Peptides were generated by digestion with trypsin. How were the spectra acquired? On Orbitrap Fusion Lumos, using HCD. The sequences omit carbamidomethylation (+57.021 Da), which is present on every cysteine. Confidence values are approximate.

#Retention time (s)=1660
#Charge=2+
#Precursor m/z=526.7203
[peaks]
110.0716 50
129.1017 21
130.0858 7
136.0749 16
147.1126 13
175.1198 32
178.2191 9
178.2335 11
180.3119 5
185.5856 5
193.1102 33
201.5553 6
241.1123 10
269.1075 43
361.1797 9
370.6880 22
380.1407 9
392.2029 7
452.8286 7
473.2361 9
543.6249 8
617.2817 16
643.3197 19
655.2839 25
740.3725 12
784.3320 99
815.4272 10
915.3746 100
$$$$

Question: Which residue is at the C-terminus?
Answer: It is arginine (R).

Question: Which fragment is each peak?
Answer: 175.1198: y(1) +R; 361.1797: y(3) +AD; 655.2839: y(5) +MY; 784.3320: y(6) +E; 915.3746: y(7) +M; 269.1075: b(2) +HM; 380.1407: b(3)-H2O; 241.1123: a(2); 110.0716: imm H; 136.0749: imm Y

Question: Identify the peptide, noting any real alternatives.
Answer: HMEMYADR
P(correct): 99%

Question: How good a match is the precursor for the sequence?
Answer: Expected m/z 526.7180; deviation +4.3 ppm.